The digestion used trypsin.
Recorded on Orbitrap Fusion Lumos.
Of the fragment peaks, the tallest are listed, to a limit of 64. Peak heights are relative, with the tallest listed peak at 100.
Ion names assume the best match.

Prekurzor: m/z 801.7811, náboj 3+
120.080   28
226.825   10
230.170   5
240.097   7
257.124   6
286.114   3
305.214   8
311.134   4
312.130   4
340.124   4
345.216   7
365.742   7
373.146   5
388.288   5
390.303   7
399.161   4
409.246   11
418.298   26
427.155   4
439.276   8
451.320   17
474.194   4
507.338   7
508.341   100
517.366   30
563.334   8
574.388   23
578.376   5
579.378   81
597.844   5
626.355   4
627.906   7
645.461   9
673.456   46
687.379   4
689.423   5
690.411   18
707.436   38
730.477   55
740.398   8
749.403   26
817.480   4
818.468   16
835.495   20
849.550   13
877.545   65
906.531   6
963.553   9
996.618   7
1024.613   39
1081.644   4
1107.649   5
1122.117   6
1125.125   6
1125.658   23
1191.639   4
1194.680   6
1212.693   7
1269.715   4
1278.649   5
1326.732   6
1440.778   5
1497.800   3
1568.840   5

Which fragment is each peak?
120.080: F immonium; 257.124: internal-QQ; 286.114: internal-GGNG; 305.214: whole tag; 390.303: a1; 418.298: b1; 451.320: y1; 508.341: y2; 517.366: b2; 574.388: b3; 579.378: y3; 645.461: a4; 673.456: b4; 689.423: y4-H2O; 690.411: y4-NH3; 707.436: y4; 730.477: b5; 818.468: y5-NH3; 835.495: y5; 849.550: a6; 877.545: b6; 906.531: y6; 963.553: y7; 996.618: a7; 1024.613: b7; 1107.649: b8-H2O; 1125.658: b8; 1191.639: y10; 1194.680: b9-H2O; 1212.693: b9; 1269.715: b10; 1326.732: b11; 1440.778: b12; 1497.800: b13; 1568.840: b14

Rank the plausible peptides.
(+304.21)-LVGVGFFTSGGNGAQQAGK(+304.21) (near certain)

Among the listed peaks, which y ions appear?
y1, y2, y3, y4, y5, y6, y7 and y10.

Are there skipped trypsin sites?
No.